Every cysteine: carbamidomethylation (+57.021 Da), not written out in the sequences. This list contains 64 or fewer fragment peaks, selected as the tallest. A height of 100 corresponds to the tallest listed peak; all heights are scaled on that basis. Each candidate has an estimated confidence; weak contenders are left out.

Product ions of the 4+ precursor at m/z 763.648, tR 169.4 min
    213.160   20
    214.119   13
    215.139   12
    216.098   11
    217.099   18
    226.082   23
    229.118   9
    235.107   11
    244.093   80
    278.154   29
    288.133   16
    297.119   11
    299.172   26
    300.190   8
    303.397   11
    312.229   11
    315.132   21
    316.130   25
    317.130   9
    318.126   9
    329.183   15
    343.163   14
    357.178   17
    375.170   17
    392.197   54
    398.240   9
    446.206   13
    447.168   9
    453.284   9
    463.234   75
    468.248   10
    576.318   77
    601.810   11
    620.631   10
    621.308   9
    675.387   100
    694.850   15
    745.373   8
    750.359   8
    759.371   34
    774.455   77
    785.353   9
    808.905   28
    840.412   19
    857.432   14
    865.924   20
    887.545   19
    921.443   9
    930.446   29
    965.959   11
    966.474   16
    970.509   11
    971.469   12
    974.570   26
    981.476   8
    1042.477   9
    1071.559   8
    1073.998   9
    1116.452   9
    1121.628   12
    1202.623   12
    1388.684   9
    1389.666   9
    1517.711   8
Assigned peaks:
y2: 278.15
y3: 392.20
y4: 463.23
y5: 576.32
y6: 675.39
y7: 774.46
y8: 887.55
y9: 974.57
y10: 1121.63
b3: 244.09
b4: 357.18
b8: 857.43
b9: 970.51
b10: 1071.56
b11: 1202.62
b11++: 601.81
b12: 1388.68
b12++: 694.85
b13: 1517.71
b13++: 759.37
b14++: 808.91
b15++: 865.92
b16++: 930.45
b16+++: 620.63
b17++: 965.96
y3-NH3: 375.17
y4-NH3: 446.21
b3-H2O: 226.08
b5-NH3: 468.25
b8-NH3: 840.41
b13-H2O++: 750.36
b16-H2O++: 921.44
b19-H2O++: 1074.00
a3: 216.10
a4: 329.18
int LV: 213.16
int VN: 214.12
int IT: 215.14
int FS-H2O: 217.10
int DI: 229.12
int FS: 235.11
int WE-CO: 288.13
int NEA-H2O: 297.12
int LAN: 299.17
int SLV: 300.19
int LVV: 312.23
int NEA: 315.13
int WE: 316.13
int ANM: 317.13
int MW: 318.13
int EVN: 343.16
int VLAN: 398.24
int MWE: 447.17
Candidate: DAGLKKEDITMWEVNEAFSLVVLANMK, 0.99
Chemical formula: C136H219N33O42S2 | Theoretical neutral mass: 3050.5457 Da | Matched intensity: 92% | Bonds covered: 20 of 26 | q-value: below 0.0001 | Order not fixed by the main ion series: D1-G3, K5-D8, M26-K27

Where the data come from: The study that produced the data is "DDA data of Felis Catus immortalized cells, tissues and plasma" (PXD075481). The material is from Felis catus. Sample details: material: brain tissue; health: healthy. enzyme=trypsin. The fragmentation method was HCD, and the measurements were made on Q Exactive HF.